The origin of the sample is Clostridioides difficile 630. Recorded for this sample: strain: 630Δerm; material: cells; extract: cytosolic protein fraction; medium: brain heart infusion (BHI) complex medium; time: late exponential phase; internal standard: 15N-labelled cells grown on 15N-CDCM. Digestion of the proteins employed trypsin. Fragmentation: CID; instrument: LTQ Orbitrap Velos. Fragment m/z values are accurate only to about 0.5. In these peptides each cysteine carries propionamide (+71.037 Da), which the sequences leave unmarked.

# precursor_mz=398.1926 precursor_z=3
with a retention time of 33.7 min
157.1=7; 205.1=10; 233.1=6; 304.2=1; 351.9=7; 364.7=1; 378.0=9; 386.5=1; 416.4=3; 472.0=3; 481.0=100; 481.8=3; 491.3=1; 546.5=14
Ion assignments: [(157.1, "y1-H2O"), (205.1, "a2"), (233.1, "b2"), (304.2, "y2"), (351.9, "y5++"), (416.4, "y6++"), (472.0, "y7-H2O++"), (481.0, "y7++"), (491.3, "b4"), (546.5, "y8++")]
Call: TMEELREER
ID confidence: very strong, 99%
Other contenders: none
Modified residues: none
Chemical formula: C47H81N15O19S
Theoretical neutral mass: 1191.5554 Da
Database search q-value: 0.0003
Organism: Clostridioides difficile
Precursor neutral mass: 1191.556 Da
Order taken from the database: L5-E7, E8-R9